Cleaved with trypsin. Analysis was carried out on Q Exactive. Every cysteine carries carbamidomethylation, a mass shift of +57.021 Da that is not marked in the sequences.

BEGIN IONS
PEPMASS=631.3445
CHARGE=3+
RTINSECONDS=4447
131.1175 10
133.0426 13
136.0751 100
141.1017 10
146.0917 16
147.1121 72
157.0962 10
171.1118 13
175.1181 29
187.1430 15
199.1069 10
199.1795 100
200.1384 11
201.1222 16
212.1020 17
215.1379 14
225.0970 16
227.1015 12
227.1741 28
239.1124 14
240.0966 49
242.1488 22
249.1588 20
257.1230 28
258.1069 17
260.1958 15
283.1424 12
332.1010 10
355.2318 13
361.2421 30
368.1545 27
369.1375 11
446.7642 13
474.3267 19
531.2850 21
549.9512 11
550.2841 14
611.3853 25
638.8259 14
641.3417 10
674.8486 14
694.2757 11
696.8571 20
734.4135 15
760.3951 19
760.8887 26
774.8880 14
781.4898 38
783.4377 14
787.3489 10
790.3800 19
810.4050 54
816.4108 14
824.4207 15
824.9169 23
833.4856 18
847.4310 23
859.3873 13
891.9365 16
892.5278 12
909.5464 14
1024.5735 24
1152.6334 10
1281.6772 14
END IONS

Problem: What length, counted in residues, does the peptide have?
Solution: Residue count: 16.

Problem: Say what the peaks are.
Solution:
m/z 147.1121: y_1
m/z 260.1958: y_2
m/z 361.2421: y_3
m/z 474.3267: y_4
m/z 611.3853: y_5
m/z 781.4898: y_7
m/z 909.5464: y_8
m/z 1024.5735: y_9
m/z 1152.6334: y_10
m/z 1281.6772: y_11
m/z 641.3417: y_11 2+
m/z 227.1741: b_2
m/z 355.2318: b_3
m/z 892.5278: y_8-NH3
m/z 446.7642: y_8-NH3 2+
m/z 696.8571: y_12-NH3 2+
m/z 760.3951: y_13-H2O 2+
m/z 760.8887: y_13-NH3 2+
m/z 824.4207: y_14-H2O 2+
m/z 824.9169: y_14-NH3 2+
m/z 199.1795: a_2

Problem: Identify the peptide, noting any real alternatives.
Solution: LLQQQEQDQGLHLTIK
Estimated probability: 99%
Other contenders: none close

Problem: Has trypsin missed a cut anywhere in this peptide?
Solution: Zero.

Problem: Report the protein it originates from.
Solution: Protein-glutamine gamma-glutamyltransferase 2 (TGM2, A0A671XK09), residues 459 to 474.

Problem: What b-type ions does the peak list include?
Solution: b2 and b3.